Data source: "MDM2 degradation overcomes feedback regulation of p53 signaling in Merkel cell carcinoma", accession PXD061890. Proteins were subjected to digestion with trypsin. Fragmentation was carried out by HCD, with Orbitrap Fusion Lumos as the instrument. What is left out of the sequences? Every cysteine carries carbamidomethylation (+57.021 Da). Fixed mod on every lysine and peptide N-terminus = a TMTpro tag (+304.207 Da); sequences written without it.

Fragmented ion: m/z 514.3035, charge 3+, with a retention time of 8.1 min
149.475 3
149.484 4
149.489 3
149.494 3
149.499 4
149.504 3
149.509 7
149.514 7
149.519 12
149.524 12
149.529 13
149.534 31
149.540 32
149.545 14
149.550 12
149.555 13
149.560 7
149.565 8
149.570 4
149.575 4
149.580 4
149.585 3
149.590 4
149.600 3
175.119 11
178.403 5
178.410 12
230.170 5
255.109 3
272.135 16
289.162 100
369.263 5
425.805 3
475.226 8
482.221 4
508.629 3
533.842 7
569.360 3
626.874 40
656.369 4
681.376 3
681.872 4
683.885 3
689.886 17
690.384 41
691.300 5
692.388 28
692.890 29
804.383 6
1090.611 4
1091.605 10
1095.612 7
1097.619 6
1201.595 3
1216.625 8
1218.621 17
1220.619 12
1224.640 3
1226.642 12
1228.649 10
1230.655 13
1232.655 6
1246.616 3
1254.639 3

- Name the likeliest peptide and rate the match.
    KLSEADNR | 0.99

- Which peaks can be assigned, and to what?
  289.162 y2 | 626.874 b6++ | 272.135 y2-NH3 | 175.119 y1 | 475.226 y4 | 533.842 b4++ | 804.383 y7 | 691.300 y6 | 369.263 b1++ | 425.805 b2++ | 508.629 parent-NH3+++ | 569.360 b5++